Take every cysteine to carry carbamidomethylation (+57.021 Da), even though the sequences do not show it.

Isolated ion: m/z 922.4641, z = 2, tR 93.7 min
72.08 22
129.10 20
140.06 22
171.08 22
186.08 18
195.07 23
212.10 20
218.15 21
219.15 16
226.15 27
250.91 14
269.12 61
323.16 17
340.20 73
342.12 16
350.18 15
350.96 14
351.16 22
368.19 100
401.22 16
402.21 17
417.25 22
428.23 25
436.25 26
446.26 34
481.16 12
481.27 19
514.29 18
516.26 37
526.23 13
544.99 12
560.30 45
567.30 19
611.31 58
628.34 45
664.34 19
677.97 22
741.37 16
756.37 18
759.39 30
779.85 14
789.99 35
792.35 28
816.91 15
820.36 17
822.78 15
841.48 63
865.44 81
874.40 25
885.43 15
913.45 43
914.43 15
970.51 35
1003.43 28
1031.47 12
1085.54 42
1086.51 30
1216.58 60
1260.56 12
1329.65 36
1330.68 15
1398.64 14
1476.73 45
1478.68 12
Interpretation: NPGVFLMDEPLANLDAK
How sure: firm, 99%
Monoisotopic mass: 1842.9186 Da
Intensity explained: 61%
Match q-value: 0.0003
Species: Haloferax mediterranei
Stretches of unproven order: P10-A12, L14-D15, A16-K17
Assignments: immonium V at 72.08; y1-H2O at 129.10; b2-NH3 at 195.07; b2 at 212.10; y2 at 218.15; b3 at 269.12; a4 at 340.20; b4-H2O at 350.18; b4 at 368.19; internal GVFL at 417.25; y4 at 446.26; y5 at 560.30; b6-NH3 at 611.31; b6 at 628.34; b7-H2O at 741.37; b7 at 759.39; y15++ at 816.91; y8 at 841.48; y16++ at 865.44; b8 at 874.40; p-H2O++ at 913.45; y9 at 970.51; b9 at 1003.43; y10 at 1085.54; y11 at 1216.58; y12 at 1329.65; b13 at 1398.64; y13 at 1476.73

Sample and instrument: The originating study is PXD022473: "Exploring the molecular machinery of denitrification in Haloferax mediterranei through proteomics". The sample was sourced from Haloferax mediterranei ATCC 33500. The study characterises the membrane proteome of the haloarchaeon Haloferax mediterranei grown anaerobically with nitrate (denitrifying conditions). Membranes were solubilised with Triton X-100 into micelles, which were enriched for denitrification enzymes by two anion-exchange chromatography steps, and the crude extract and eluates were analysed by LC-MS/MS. Proteins were subjected to digestion with trypsin. Fragmentation by CID.